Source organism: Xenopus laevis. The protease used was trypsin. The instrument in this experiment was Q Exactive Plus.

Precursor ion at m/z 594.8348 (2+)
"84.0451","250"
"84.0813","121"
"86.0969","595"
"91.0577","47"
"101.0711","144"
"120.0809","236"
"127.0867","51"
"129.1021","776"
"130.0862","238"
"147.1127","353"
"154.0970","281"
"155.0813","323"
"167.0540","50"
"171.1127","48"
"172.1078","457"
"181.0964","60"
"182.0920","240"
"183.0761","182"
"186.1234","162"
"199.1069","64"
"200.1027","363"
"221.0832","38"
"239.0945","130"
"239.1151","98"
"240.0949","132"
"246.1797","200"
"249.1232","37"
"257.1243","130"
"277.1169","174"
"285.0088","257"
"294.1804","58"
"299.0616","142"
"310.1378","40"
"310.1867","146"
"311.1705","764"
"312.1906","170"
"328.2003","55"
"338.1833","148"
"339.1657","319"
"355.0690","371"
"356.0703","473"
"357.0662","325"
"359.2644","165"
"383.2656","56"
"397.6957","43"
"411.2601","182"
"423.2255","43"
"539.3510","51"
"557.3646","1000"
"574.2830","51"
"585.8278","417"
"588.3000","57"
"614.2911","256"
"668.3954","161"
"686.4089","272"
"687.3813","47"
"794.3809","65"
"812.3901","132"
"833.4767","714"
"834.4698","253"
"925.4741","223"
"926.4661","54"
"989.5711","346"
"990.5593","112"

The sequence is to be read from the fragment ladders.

Precursor m/z 594.8348, charge 2+, neutral mass 1187.655 Da.

y series, C-terminal residue first, counted from water plus a proton (19.018):
y1 147.1127: +128.0949 = K
y2 246.1797: +99.0670 = V
y3 359.2644: +113.0847 = L/I
y5 557.3646: +198.1002 = a mass that would fit P + T
y6 686.4089: +129.0443 = E
y7 833.4767: +147.0678 = F
y? 989.5711: +156.0944 = a mass that would fit R, or G + V
MH+ - last y ion: 199.09 = a mass that would fit A + Q

Take a proton (1.007) as the start and read the b series from the N-terminus:
b2 200.1027: +199.0954 = a mass that would fit A + Q
b3 257.1243: +57.0216 = G

The complement of y 833.4767 lies 99.07 from b 257.1243: V

Together the steps give [gap 199.0954]GVFE[gap 198.1002]LVK, with each open stretch written as its mass. I and L are not distinguished.

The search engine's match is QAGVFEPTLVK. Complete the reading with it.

QA weighs 199.096, for the gap of 199.0954.
PT weighs 198.100, for the gap of 198.1002.
Total: 1187.655 Da calculated, 1187.655 Da from the precursor.

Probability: 0.99
Assigned peaks:
- 84.0451: imm E-H2O
- 84.0813: imm K-NH3
- 86.0969: imm L/I
- 101.0711: a1
- 120.0809: imm F
- 129.1021: y1-H2O
- 130.0862: y1-NH3
- 147.1127: y1
- 171.1127: internal PT-CO
- 172.1078: a2
- 181.0964: internal PT-H2O
- 182.0920: b2-H2O
- 183.0761: b2-NH3
- 199.1069: internal PT
- 200.1027: b2
- 239.1151: b3-H2O
- 240.0949: b3-NH3
- 246.1797: y2
- 249.1232: internal FE-CO
- 257.1243: b3
- 277.1169: internal FE
- 294.1804: internal PTL-H2O
- 312.1906: internal PTL
- 338.1833: b4-H2O
- 339.1657: b4-NH3
- 359.2644: y3
- 411.2601: internal PTLV
- 539.3510: y5-H2O
- 557.3646: y5
- 585.8278: p-H2O^2
- 614.2911: b6-H2O
- 668.3954: y6-H2O
- 686.4089: y6
- 812.3901: b8-H2O
- 833.4767: y7
- 925.4741: b9-H2O
- 926.4661: b9-NH3
- 989.5711: y9